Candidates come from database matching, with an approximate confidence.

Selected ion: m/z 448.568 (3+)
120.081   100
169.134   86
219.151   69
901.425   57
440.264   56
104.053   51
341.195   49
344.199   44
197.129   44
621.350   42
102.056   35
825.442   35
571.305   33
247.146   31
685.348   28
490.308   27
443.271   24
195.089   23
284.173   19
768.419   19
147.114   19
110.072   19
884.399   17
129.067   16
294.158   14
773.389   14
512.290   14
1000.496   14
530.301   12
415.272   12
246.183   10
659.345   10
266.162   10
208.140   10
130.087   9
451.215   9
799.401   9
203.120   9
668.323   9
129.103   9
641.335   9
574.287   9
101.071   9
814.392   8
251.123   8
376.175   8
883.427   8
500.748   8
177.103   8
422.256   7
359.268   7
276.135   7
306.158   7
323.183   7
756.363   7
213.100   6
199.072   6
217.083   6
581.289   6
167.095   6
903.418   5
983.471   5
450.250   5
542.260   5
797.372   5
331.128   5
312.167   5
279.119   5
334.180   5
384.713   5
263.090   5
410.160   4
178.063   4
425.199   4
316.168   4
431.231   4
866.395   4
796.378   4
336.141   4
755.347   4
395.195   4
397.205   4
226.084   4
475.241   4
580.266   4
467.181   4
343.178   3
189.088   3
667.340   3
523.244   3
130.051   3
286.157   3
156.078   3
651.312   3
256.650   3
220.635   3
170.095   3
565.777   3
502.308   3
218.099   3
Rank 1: PVFVSENMVGHK
Certainty: 0.99
PTMs: none; Matched intensity: 75%; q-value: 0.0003; Protein match: Small ribosomal subunit protein uS19 (rpsS, A0A4P6I3I0); Residues: 59-70; Precursor neutral mass: 1342.682 Da; Order not shown by the fragments: P1-V2
Peak identities:
ion	m/z
y_1	147.114
y_2	284.173
y_3	341.195
y_4	440.264
y_4(2+)	220.635
y_5	571.305
y_5(2+)	286.157
y_6	685.348
y_6(2+)	343.178
y_7	814.392
y_8	901.425
y_8(2+)	451.215
y_9	1000.496
y_9(2+)	500.748
y_10(2+)	574.287
b_2	197.129
b_3	344.199
b_4	443.271
b_5	530.301
b_6	659.345
b_7	773.389
y_1-18	129.103
y_1-17	130.087
y_2-18	266.162
y_3-18	323.183
y_4-18	422.256
y_6-17	668.323
y_7-18	796.378
y_7-17	797.372
y_8-17	884.399
y_9-17	983.471
y_10-17(2+)	565.777
b_5-18	512.290
b_6-18	641.335
b_7-17	756.363
a_2	169.134
a_4	415.272
a_5	502.308
internal GH-28	167.095
internal SE-28	189.088
internal GH	195.089
internal SE-18	199.072
internal SE	217.083
internal VF-28	219.151
internal VF	247.146
internal VGH	294.158
internal FVS-18	316.168
internal SEN	331.128
internal FVS	334.180
internal MVGH	425.199
immonium E	102.056
immonium M	104.053
immonium H	110.072
immonium F	120.081

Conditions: The proteins had been digested by trypsin. Which instrument and fragmentation? Orbitrap Exploris 480 and HCD.